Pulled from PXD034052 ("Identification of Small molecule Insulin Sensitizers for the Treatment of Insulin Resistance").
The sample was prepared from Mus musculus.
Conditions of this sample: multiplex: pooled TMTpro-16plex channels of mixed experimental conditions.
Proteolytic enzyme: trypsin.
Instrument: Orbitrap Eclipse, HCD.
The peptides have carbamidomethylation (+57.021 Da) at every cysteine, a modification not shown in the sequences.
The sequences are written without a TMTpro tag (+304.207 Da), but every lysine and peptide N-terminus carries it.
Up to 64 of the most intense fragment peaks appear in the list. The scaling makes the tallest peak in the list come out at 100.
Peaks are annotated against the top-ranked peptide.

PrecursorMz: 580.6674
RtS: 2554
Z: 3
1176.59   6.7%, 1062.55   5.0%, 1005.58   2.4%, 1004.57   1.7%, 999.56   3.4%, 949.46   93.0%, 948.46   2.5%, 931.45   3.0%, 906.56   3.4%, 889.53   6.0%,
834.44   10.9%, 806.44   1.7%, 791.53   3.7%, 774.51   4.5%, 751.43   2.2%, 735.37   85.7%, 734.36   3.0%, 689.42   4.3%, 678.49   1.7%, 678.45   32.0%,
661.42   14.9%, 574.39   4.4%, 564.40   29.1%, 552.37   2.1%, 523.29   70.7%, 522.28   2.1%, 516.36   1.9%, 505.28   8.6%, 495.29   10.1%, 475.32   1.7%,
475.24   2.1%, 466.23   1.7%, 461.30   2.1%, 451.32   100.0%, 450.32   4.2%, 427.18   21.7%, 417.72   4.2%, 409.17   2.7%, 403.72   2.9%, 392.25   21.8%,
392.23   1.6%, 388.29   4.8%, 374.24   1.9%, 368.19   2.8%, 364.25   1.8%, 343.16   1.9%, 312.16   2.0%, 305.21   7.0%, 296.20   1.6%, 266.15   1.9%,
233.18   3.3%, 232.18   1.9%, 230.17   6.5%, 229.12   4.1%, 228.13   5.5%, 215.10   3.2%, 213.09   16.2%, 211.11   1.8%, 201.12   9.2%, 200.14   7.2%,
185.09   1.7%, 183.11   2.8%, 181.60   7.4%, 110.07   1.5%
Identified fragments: internal PD-CO at 185.09, internal LN-CO at 200.14, internal DL-CO at 201.12, internal PD at 213.09, internal DV at 215.10, internal LN at 228.13, internal DL at 229.12, whole tag at 305.21, internal PDV at 312.16, internal DLN at 343.16, a1 at 364.25, b1 at 392.25, internal PDVD at 427.18, y1 at 451.32, a2 at 495.29, b2-H2O at 505.28, b2 at 523.29, y2 at 564.40, y3-NH3 at 661.42, y3 at 678.45, b4 at 735.37, y4-NH3 at 774.51, y4 at 791.53, a5 at 806.44, b5 at 834.44, y5-NH3 at 889.53, y5 at 906.56, b6-H2O at 931.45, b6 at 949.46, b7 at 1062.55, b8 at 1176.59
Likeliest peptide: SMPDVDLNIK
Probability correct: 99%
Also possible: none close
Chemical formula: C64[13C]14H132N14[15N]4O23S
Mass error: +1.1 ppm
Explained intensity: 86%
From protein: AHNAK nucleoprotein (Ahnak, E9Q616)
Residues: 1447-1456
Organism: Mus musculus
Neutral mass: 1738.980 Da
Cleavage: one end was not made by the enzyme
Order not fixed by the main ion series: P3-D4